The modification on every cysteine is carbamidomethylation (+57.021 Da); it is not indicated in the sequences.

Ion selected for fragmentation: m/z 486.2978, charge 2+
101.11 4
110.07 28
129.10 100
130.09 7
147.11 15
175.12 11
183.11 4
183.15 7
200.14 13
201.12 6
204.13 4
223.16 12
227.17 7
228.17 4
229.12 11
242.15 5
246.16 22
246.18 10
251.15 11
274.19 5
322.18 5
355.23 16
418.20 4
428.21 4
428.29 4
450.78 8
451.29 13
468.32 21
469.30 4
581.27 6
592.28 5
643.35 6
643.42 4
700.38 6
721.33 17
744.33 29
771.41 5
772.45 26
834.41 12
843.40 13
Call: AKEVQAVVK [0.99]
Molecular formula: C43H78N12O13
Calculated mass: 970.5811 Da
Bond coverage: 4 of 8
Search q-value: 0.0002
Observed mass: 970.581 Da
Residues the ladder does not order: E3-V7
Matched peaks: imm(K) 101.11, y1-18 129.10, y1-17 130.09, y1 147.11, b2-17 183.11, b2 200.14, y2-18 228.17, y2 246.18, y8(2+) 450.78, y7 772.45

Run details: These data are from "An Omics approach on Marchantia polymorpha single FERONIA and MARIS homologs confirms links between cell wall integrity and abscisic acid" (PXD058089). The sample was prepared from Marchantia polymorpha. The sample: run type: fraction series; material: thallus with rhizoids; pooled conditions: Tak-1, Tak-2, Mpfer-1, Mpmri-1; extract: strong cation exchange fractionation; fraction: SCX fraction 8. For digestion, trypsin was used. These are HCD spectra acquired on Q Exactive Plus.